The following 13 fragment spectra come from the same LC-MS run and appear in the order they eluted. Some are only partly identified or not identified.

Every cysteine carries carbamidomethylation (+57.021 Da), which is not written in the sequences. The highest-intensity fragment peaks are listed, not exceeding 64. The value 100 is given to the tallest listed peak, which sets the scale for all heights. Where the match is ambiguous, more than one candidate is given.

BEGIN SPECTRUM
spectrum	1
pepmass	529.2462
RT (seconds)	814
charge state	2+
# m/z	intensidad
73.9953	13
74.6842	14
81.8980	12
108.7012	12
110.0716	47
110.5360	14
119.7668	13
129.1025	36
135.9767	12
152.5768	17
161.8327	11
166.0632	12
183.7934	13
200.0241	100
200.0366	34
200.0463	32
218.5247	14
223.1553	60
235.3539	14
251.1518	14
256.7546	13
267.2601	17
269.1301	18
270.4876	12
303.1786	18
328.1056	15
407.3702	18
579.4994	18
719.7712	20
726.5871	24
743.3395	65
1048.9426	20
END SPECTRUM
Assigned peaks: -
Peptide matches: none found

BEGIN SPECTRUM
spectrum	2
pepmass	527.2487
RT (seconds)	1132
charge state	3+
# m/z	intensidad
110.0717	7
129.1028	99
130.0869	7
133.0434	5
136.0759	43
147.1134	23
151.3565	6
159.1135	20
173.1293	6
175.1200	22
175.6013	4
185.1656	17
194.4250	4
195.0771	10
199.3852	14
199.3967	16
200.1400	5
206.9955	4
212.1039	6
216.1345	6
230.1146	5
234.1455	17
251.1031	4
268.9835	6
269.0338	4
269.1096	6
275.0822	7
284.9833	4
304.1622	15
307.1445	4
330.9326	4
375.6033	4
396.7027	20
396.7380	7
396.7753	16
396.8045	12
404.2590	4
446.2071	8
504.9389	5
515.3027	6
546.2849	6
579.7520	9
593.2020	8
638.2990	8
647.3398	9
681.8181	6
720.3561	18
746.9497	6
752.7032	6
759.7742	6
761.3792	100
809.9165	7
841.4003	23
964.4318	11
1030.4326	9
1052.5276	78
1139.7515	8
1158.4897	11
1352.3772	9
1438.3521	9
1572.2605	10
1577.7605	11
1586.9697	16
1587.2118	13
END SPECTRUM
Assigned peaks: -
Peptide matches: unassigned

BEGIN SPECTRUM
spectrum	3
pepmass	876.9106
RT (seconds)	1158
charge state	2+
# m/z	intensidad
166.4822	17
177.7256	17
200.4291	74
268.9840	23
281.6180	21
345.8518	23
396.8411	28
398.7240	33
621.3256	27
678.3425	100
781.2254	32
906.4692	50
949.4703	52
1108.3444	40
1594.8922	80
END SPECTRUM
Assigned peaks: -
Peptide matches: not identified

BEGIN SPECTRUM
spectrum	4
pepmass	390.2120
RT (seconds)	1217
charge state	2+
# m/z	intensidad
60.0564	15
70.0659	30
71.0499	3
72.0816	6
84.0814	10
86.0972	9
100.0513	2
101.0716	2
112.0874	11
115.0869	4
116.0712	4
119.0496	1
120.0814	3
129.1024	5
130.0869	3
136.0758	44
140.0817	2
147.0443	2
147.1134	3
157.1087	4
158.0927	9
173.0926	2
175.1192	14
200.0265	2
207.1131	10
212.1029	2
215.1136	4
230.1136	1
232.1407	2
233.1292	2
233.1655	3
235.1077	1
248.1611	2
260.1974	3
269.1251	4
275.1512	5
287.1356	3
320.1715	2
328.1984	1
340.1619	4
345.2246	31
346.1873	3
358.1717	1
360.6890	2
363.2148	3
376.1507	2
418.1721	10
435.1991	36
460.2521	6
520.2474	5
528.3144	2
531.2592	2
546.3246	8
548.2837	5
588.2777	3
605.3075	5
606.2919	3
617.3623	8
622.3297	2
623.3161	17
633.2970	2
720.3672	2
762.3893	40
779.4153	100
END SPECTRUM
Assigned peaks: -
Peptide matches: unknown

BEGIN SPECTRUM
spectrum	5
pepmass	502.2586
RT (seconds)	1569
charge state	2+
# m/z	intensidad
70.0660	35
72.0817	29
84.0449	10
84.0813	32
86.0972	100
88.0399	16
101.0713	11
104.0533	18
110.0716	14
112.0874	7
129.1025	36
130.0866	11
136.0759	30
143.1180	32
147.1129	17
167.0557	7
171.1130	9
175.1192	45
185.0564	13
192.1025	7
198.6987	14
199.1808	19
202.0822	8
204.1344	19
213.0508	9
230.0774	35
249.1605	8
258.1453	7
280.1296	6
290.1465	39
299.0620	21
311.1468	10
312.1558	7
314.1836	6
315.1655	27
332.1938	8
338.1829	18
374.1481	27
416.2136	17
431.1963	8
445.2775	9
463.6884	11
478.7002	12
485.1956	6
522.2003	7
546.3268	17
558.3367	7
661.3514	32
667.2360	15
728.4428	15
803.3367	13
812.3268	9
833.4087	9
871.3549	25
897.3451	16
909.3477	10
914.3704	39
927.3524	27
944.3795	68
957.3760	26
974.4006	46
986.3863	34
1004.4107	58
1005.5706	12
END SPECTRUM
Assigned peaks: -
Peptide matches: unknown

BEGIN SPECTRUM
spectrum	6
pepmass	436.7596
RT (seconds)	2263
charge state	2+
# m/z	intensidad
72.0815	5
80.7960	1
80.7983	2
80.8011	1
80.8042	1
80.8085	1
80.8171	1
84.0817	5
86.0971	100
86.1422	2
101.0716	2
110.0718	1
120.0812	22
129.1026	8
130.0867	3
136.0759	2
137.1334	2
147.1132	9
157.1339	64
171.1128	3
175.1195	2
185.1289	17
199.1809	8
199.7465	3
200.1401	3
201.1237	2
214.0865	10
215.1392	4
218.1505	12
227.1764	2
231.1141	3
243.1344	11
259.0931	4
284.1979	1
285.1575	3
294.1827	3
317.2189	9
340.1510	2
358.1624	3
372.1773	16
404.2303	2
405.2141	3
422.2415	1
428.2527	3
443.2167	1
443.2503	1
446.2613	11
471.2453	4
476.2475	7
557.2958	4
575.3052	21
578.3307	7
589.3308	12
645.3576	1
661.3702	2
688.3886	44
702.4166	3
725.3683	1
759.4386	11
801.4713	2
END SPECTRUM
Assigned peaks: 72.0815 imm(V), 84.0817 imm(K-NH3), 86.0971 imm(L/I), 129.1026 y1-H2O, 130.0867 y1-NH3, 147.1132 y1, 157.1339 a2, 171.1128 int(VA), 185.1289 b2, 199.1809 int(LL-CO), 200.1401 y2-H2O, 201.1237 y2-NH3, 215.1392 int(LE-CO), 218.1505 y2, 227.1764 int(LL), 243.1344 int(LE), 259.0931 int(EE), 317.2189 y3, 340.1510 int(EEV-H2O), 358.1624 int(EEV), 372.1773 int(LEE), 428.2527 y4-H2O, 446.2613 y4, 471.2453 int(LEEV), 557.2958 y5-H2O, 575.3052 y5, 688.3886 y6, 801.4713 y7
Peptide matches:
#1 ALLEEVAK (0.99)

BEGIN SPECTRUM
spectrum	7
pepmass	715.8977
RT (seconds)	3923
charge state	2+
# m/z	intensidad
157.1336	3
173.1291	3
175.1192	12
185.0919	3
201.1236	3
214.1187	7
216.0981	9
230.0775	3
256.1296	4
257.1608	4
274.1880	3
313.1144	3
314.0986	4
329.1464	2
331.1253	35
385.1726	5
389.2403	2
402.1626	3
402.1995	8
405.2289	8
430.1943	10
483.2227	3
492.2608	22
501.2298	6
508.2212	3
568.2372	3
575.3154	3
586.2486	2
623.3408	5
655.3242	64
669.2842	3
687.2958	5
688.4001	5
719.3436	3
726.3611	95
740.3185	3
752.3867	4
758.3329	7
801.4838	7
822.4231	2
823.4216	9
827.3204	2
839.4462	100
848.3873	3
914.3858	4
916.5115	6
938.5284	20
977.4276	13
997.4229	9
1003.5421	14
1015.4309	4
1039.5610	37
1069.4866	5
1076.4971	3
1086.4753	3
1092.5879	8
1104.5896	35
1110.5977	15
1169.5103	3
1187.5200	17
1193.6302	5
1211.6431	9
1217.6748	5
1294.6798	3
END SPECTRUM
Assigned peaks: -
Peptide matches: no reliable match
Some peaks fit a peptide that may have been co-isolated: TNDVAGDGTTTATVLAYSMVR/3 at m/z 715.02, with 175.1192 y1, 216.0981 b2, 274.1880 y2, 331.1253 b3, 405.2289 y3, 430.1943 b4, 492.2608 y4, 501.2298 b5, 655.3242 y5, 726.3611 y6, 839.4462 y7, 1039.5610 y9, 1110.5977 y10, 1211.6431 y11

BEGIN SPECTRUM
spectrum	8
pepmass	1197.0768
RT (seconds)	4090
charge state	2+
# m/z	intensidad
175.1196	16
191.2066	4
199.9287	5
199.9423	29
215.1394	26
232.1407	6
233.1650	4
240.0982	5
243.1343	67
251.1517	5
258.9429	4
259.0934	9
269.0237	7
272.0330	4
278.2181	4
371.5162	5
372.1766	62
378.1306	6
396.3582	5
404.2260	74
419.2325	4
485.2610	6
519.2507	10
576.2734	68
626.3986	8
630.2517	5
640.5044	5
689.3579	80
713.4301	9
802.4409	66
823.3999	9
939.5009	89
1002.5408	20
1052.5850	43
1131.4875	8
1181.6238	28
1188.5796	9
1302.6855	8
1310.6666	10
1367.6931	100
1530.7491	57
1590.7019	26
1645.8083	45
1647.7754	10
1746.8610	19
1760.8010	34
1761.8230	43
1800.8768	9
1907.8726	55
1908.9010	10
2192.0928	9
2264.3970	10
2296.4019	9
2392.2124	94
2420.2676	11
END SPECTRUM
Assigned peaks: 175.1196 y1, 215.1394 a2, 243.1343 b2, 251.1517 int(LH), 259.0934 int(EE), 372.1766 b3, 378.1306 int(FDD), 404.2260 y4, 485.2610 b4, 519.2507 y5, 576.2734 y6, 689.3579 y7, 802.4409 y8, 823.3999 y15(2+), 939.5009 y9, 1052.5850 y10, 1181.6238 y11, 1310.6666 y12, 1367.6931 y13, 1530.7491 y14, 1590.7019 b13, 1760.8010 y16, 1907.8726 y17
Peptide matches:
#1 IEELFDDYGEELHIIGDSAAR with an M+1 precursor (0.90)

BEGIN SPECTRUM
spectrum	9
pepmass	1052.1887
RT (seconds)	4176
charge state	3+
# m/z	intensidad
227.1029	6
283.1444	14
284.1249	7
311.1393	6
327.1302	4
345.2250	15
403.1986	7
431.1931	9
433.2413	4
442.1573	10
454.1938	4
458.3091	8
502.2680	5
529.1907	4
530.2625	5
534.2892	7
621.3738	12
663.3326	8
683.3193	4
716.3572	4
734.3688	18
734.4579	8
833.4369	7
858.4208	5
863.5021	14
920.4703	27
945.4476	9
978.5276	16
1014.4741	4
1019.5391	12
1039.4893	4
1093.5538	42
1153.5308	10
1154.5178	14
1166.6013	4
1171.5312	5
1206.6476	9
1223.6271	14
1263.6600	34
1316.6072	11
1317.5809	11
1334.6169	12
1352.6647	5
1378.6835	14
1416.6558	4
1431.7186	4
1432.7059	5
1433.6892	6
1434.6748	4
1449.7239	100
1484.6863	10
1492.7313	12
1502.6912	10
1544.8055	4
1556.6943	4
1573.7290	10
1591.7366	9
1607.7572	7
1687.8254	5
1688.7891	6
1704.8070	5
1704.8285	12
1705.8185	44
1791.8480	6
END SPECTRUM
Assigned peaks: -
Peptide matches: unassigned
Some peaks fit a peptide that may have been co-isolated: YFSPDNDGIDDELYIGLR/2 at m/z 1051.49, with 311.1393 b2, 345.2250 y3, 458.3091 y4, 621.3738 y5, 734.4579 y6, 863.5021 y7, 978.5276 y8, 1093.5538 y9, 1263.6600 y11, 1378.6835 y12, 1492.7313 y13, 1607.7572 y14, 1704.8070 y15, 1791.8480 y16

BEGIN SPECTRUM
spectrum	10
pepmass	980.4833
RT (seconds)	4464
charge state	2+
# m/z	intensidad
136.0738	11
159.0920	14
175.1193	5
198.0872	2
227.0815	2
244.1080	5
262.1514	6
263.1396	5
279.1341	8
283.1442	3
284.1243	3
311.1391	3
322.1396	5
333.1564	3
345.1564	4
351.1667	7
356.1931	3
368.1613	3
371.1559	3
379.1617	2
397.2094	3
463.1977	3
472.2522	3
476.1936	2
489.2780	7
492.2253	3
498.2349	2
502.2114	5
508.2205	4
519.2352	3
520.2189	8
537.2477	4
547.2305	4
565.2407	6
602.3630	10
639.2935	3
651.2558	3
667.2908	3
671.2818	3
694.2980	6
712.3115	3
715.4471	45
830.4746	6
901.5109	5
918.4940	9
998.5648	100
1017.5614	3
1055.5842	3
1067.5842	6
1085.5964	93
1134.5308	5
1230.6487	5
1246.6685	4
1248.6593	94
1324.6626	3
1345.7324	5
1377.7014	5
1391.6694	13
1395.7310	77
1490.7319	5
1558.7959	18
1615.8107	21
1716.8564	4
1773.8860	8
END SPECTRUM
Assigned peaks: -
Peptide matches: no reliable match

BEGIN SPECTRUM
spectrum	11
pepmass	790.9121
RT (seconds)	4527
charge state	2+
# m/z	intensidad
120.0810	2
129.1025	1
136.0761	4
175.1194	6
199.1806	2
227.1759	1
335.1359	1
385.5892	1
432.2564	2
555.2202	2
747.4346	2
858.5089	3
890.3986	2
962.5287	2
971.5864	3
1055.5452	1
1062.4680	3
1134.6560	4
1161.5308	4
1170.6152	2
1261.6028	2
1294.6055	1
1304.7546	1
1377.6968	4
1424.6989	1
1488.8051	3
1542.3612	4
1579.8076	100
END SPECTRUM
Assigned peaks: -
Peptide matches: unidentified

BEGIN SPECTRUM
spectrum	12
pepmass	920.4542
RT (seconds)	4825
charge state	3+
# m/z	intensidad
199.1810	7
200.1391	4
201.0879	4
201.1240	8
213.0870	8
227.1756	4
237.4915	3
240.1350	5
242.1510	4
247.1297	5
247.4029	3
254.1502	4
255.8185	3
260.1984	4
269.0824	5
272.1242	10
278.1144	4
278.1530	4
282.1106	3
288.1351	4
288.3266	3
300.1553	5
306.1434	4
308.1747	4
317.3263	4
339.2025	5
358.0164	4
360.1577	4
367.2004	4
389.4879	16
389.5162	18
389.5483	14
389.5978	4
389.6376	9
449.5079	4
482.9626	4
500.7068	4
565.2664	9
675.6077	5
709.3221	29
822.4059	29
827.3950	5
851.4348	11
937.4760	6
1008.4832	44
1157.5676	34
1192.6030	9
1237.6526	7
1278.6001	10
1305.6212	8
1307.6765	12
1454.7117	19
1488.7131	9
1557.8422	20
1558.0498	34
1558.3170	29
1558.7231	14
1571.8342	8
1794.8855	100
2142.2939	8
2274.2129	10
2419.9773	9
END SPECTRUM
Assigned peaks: -
Peptide matches: not identified
Some peaks fit a peptide that may have been co-isolated: EAAIDFALWLGSSEAMK/2 at m/z 919.96, with 201.0879 b2, 272.1242 b3, 278.1530 y2, 565.2664 y5, 709.3221 y7, 822.4059 y8, 1008.4832 y9, 1192.6030 y11

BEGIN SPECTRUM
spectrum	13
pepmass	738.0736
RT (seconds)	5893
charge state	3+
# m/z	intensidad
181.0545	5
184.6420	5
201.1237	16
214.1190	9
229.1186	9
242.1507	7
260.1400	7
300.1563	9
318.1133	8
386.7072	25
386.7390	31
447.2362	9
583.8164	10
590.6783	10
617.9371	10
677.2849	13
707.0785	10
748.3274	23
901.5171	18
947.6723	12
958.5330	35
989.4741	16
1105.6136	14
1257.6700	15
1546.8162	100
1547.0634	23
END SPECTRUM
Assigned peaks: 201.1237 a2, 229.1186 b2, 242.1507 int(LAG), 300.1563 b3, 901.5171 y8, 958.5330 y9, 1257.6700 y12
Peptide matches:
#1 EVAVLAGMIAAEVGADVEIAKR (0.60)

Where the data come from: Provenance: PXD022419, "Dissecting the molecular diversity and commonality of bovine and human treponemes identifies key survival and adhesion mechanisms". Recorded for this sample: organism: Treponema phagedenis; material: cell pellet. The sample was digested using trypsin. Spectra from Q Exactive.